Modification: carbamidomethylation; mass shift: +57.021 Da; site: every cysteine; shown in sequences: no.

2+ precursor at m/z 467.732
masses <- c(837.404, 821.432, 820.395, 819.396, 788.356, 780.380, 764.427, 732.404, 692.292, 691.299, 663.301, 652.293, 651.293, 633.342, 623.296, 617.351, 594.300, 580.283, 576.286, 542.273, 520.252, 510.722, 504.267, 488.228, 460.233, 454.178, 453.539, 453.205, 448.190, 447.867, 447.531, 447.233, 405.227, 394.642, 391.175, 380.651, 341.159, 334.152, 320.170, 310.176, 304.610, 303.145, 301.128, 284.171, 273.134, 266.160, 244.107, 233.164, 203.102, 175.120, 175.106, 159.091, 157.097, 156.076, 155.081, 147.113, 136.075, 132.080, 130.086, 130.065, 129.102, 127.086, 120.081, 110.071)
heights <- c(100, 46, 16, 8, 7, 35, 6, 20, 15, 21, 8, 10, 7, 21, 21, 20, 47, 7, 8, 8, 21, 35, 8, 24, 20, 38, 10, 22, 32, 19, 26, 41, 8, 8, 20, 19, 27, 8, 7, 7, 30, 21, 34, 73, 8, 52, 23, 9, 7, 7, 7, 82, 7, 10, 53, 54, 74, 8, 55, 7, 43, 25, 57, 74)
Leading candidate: PGWFYHK
Confidence: almost certain
Formula: C48H59N11O9; Neutral mass: 933.449 Da
Ion assignments: y6 837.404; imm W 159.091; imm Y 136.075; imm H 110.071; y2 284.171; imm F 120.081; y1-NH3 130.086; y1 147.113; b2 155.081; y2-H2O 266.160; y4 594.300; y1-H2O 129.102; y3 447.233; y5 780.380; internal YH 301.128; b3 341.159; a2 127.086; b4 488.228; internal GW 244.107; a5 623.296; a4 460.233; internal GWF 391.175; internal YH-CO 273.134; internal WF 334.152; b5 651.293; b6 788.356

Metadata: Source organism: Homo sapiens. Fragmentation technique: HCD.